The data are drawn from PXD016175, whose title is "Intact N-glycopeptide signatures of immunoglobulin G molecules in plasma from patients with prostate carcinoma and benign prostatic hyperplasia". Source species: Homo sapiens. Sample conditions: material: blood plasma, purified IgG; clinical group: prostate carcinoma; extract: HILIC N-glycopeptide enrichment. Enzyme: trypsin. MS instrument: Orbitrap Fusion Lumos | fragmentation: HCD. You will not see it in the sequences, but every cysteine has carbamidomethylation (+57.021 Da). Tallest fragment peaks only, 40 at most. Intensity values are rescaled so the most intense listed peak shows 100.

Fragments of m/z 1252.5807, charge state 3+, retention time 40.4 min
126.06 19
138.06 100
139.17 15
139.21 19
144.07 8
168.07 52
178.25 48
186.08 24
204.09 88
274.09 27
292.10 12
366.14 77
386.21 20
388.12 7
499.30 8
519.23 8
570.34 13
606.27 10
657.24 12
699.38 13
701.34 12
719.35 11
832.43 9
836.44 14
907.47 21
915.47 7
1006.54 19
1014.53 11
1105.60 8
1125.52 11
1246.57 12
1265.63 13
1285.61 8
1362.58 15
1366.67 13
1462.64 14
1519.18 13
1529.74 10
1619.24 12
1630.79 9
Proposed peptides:
1) YFAHSILTVSEEEW[Dioxidation]NTGETYTCVVAHEALPNR	0.80
Precursor neutral mass: 3754.720 Da
Peak identities: [(386.21, "y3"), (499.30, "y4"), (519.23, "b4"), (570.34, "y5"), (606.27, "b5"), (699.38, "y6"), (701.34, "b6-H2O"), (719.35, "b6"), (832.43, "b7"), (836.44, "y7"), (907.47, "y8"), (915.47, "b8-H2O"), (1006.54, "y9"), (1014.53, "b9-H2O"), (1105.60, "y10"), (1125.52, "y19 2+"), (1246.57, "prec-H2O 3+"), (1265.63, "y11"), (1362.58, "y23 2+"), (1366.67, "y12"), (1462.64, "y25 2+"), (1519.18, "y26 2+"), (1529.74, "y13"), (1619.24, "y28 2+"), (1630.79, "y14")]